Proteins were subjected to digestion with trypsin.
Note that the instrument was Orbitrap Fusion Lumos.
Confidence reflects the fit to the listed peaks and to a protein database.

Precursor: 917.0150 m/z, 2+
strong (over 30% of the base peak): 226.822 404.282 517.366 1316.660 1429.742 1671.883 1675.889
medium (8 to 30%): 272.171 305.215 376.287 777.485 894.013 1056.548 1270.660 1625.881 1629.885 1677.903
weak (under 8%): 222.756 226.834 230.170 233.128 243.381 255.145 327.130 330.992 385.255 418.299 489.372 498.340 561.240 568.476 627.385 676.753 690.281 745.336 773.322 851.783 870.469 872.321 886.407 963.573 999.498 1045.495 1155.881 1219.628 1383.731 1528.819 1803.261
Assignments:
  272.171 y2 +PR
  385.255 y3 +L
  498.340 y4 +I
  627.385 y5 +T(+27.99)
  870.469 y7 +NE
  1056.548 y8 +W
  1219.628 y9 +Y
  1316.660 y10 +P
  1429.742 y11 +I
  404.282 b1 +(+304.21)-V
  517.366 b2 +I
  777.485 b4 +PY
  963.573 b5 +W
  255.145 y2-NH3
  376.287 a1
  489.372 a2
  305.215 intact tag
Peptide matches:
- (+304.21)-VIPYWNET(+27.99)ILPR: probable
Monoisotopic mass: 1832.0157 Da | Matched intensity: 48% | Bond coverage: 9 of 11 | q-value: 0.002 | Neutral mass: 1832.015 Da | Order not fixed by the main ion series: N6-E7, P11-R12